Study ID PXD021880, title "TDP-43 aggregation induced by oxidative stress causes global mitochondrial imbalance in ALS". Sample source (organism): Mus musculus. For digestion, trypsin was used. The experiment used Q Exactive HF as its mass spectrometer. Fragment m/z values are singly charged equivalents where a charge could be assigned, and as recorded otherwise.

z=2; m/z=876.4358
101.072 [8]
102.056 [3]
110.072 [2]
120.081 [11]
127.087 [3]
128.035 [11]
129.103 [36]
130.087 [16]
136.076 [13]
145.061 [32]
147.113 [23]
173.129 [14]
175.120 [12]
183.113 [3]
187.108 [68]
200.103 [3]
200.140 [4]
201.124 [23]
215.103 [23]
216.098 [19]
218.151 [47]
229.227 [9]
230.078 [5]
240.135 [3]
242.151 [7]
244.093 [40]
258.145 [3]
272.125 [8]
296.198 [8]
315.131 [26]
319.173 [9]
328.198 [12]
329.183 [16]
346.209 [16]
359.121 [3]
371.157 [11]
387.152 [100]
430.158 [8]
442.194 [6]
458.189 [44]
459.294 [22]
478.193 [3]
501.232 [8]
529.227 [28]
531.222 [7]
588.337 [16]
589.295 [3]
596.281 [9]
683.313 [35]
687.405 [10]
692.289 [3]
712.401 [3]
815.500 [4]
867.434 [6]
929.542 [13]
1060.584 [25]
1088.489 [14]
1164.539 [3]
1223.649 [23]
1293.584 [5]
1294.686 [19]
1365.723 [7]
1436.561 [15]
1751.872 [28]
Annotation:
147.113,y1
218.151,y2
346.209,y3
459.294,y4
588.337,y5
687.405,y6
815.500,y7
929.542,y8
1060.584,y9
1223.649,y10
1294.686,y11
1365.723,y12
272.125,b2
387.152,b3
458.189,b4
529.227,b5
692.289,b6
1164.539,b10
1293.584,b11
129.103,y1-H2O
130.087,y1-NH3
200.140,y2-H2O
201.124,y2-NH3
328.198,y3-H2O
329.183,y3-NH3
145.061,a1
501.232,a5
867.434,precursor-H2O++
1751.872,precursor
187.108,internal-VD-CO
200.103,internal-QA
215.103,internal-VD
242.151,internal-LQ
101.072,Q immonium
102.056,E immonium
136.076,Y immonium
Possible peptides:
- [Carbamidomethyl]-DVDAAYMNKVELQAK (50%)
- DVD[Carbamidomethyl]AAYMNKVELQAK (15%)
- D[Carbamidomethyl]VDAAYMNKVELQAK (10%)
Positional isomers that this scan does not fully resolve.
Observed mass: 1750.857 Da